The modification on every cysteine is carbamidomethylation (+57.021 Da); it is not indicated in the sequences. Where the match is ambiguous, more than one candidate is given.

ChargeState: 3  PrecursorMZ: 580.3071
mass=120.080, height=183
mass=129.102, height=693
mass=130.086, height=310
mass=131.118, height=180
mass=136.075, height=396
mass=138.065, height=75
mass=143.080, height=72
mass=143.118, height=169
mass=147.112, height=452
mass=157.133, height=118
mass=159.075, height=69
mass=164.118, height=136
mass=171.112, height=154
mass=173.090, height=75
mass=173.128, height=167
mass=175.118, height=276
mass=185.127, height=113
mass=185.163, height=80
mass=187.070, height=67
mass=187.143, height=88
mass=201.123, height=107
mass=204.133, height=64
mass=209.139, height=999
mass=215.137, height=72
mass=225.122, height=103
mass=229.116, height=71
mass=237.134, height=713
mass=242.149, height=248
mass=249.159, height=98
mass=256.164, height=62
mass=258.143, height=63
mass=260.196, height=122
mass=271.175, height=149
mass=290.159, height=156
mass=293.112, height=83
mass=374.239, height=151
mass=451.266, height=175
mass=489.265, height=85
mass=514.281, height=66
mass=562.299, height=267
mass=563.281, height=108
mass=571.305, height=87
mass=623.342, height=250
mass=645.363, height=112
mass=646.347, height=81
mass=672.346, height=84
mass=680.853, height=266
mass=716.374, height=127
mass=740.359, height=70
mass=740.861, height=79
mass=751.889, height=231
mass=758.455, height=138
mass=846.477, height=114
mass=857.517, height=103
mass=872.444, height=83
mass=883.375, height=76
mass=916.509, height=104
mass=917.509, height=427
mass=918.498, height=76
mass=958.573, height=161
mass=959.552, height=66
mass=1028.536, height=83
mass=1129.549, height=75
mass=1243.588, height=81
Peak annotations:
m/z 147.112: y1 +K
m/z 260.196: y2 +L
m/z 374.239: y3 +N
m/z 489.265: y4 +D
m/z 645.363: y5 +R
m/z 758.455: y6 +L
m/z 857.517: y7 +V
m/z 958.573: y8 +T
m/z 623.342: y11^2+ +GTE
m/z 680.853: y12^2+ +D
m/z 716.374: y13^2+ +A
m/z 751.889: y14^2+ +A
m/z 237.134: b2 +HV
m/z 740.359: b14^2+
m/z 129.102: y1-18
m/z 130.086: y1-17
m/z 672.346: y12-17^2+
m/z 290.159: b3-18
m/z 209.139: a2
m/z 143.080: int AA
m/z 143.118: int VA-28
m/z 159.075: int GT
m/z 171.112: int VA
m/z 173.128: int TV-28
m/z 187.070: int AD
m/z 201.123: int TV
m/z 242.149: int VAA
m/z 740.861: b14^2+ iso1
Call: HVAADGTETVLRDNLK
Assignment confidence: 99%
Other possibilities: none close
Monoisotopic mass: 1737.9010 Da | Matched intensity: 59% | Bond coverage: 12 of 15 | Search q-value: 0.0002 | Neutral mass: 1737.899 Da | Residues the ladder does not order: H1-V2, G6-E8

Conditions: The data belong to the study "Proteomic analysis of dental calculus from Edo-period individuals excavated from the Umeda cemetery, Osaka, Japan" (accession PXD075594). Experimental condition: organism: Homo sapiens; material: dental calculus (archaeological). Protease for the digest: trypsin. Instrument used: Q Exactive Plus. Fragmentation used: HCD.